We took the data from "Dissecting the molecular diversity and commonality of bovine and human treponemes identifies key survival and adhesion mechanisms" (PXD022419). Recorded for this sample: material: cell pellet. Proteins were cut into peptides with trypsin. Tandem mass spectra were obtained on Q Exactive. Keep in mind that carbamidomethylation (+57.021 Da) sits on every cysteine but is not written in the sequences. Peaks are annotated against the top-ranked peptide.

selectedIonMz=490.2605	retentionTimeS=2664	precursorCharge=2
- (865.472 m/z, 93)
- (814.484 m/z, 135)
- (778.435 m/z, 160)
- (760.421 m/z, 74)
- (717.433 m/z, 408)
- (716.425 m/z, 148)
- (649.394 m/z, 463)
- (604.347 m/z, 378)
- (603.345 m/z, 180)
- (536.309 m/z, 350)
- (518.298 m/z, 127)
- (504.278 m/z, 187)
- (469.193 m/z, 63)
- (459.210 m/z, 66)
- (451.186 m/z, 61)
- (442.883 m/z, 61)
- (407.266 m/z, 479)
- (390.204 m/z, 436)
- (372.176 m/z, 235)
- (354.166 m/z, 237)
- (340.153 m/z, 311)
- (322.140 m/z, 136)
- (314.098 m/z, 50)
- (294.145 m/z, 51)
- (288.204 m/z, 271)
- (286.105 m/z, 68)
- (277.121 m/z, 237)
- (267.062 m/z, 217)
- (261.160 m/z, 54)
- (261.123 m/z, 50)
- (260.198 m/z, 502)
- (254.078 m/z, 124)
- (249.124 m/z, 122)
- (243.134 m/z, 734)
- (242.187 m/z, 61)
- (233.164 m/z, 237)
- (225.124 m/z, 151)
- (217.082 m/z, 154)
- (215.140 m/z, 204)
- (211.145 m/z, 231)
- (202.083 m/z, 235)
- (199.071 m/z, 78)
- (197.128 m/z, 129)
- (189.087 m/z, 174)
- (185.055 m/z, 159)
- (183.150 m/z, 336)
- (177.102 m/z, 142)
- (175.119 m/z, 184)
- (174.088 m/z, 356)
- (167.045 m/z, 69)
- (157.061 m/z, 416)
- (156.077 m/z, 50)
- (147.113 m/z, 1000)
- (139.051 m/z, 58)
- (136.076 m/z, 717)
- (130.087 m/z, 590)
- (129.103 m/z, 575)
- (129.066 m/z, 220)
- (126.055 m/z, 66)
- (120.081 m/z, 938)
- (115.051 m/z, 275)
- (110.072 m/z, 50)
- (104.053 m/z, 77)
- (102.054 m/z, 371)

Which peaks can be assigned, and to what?
147.11 [y1+], 260.20 [y2+], 407.27 [y3+], 536.31 [y4+], 649.39 [y5+], 778.44 [y6+], 865.47 [y7+], 202.08 [b2+], 129.10 [y1-H2O+], 130.09 [y1-NH3+], 242.19 [y2-H2O+], 518.30 [y4-H2O+], 760.42 [y6-H2O+], 185.06 [b2-NH3+], 314.10 [b3-NH3+], 174.09 [a2+], 354.17 [internal ELE-H2O], 372.18 [internal ELE], 390.20 [internal LEF], 459.21 [internal SELE], 102.05 [imm. E], 120.08 [imm. F]

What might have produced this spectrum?
NSELEFIK
Assignment confidence: 0.99
Other candidates: -